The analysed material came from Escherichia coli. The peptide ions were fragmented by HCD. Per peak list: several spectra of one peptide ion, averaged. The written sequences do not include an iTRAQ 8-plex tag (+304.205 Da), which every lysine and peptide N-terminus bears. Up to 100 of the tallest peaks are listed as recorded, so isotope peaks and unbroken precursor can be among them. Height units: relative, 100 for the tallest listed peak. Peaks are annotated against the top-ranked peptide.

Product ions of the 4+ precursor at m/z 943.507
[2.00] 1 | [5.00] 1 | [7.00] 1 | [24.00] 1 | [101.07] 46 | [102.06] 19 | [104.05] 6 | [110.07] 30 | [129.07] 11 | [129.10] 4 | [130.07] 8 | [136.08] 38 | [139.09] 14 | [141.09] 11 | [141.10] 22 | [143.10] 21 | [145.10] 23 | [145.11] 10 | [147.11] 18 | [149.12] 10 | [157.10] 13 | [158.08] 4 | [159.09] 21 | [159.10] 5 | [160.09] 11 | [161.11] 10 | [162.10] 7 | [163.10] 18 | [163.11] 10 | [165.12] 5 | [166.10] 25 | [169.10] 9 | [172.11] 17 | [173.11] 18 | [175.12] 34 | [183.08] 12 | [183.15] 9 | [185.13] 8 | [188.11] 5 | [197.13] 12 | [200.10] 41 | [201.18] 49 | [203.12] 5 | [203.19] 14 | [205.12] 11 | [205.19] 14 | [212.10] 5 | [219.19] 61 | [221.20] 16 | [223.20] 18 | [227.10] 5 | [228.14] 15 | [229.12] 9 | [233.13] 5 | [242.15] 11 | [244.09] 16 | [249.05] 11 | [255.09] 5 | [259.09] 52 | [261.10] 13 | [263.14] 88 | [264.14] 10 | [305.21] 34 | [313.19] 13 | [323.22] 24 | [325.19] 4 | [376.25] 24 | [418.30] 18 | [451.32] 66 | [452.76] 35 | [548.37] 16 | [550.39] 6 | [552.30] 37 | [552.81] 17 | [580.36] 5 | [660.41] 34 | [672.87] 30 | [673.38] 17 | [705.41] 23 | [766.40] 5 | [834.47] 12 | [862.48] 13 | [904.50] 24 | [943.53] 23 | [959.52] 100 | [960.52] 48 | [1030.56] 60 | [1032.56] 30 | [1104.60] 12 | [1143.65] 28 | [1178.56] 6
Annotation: 101.07 Q immonium, 102.06 E immonium, 175.12 y(1), 305.21 tag ion, 313.19 internal-AQL, 376.25 b(1), 548.37 a(3), 660.41 y(6), 705.41 b(4), 862.48 y(8), 904.50 b(6), 959.52 y(9), 960.52 y(9) 13C, 1030.56 y(10), 1032.56 b(7), 1143.65 y(11)
Assignment: ASLEQAQAQLAQAELNLQDSTLIAPSDGTLLTR [probable, 90%]
Modified residues: only the fixed ones
Chemical formula: C154[13C]7H272N45[15N]O57
Bonds covered: 10 of 32
Protein match: UPF0194 membrane protein YbhG (ybhG, P75777)
Protein's organism: Escherichia coli